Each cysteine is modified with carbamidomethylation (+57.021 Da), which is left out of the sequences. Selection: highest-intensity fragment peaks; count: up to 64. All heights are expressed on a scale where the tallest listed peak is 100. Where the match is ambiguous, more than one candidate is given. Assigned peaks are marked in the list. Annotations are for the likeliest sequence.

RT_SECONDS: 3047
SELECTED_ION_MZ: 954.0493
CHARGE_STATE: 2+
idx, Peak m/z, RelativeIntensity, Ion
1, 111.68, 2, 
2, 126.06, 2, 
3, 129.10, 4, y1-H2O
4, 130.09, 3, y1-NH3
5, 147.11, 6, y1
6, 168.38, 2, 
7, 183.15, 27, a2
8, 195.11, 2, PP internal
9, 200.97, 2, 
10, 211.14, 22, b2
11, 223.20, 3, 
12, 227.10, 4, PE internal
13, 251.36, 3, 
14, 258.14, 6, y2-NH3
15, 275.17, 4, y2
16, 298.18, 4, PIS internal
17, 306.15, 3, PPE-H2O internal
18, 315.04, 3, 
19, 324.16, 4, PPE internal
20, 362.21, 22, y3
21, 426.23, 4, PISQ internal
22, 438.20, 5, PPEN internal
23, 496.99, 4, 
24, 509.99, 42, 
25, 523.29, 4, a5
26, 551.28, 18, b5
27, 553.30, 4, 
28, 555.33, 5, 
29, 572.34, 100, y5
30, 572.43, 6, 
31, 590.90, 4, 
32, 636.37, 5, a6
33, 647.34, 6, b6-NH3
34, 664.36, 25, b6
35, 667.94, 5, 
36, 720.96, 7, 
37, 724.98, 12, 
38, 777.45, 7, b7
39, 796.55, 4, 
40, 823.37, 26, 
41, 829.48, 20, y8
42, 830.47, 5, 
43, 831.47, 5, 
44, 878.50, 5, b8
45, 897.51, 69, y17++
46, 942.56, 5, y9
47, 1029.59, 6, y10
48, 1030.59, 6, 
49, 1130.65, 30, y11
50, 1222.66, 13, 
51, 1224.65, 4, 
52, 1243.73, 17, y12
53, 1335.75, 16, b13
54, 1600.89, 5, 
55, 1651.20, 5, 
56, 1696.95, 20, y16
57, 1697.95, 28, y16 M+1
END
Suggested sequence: LPPENLITSISAVPISQK
Confidence in the match: 99%
Modifications: none; Elemental formula: C86H147N21O27; Calculated mass: 1906.0775 Da; Share of listed intensity explained: 74%; Protein: Probable arginine--tRNA ligase, mitochondrial (RARS2, Q5T160); Residues: 19-36; Protein's organism: Homo sapiens; Measured neutral mass: 1906.084 Da; Order not fixed by the main ion series: P3-N5, S11-V13, P14-I15

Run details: Sample from Homo sapiens. These are HCD spectra.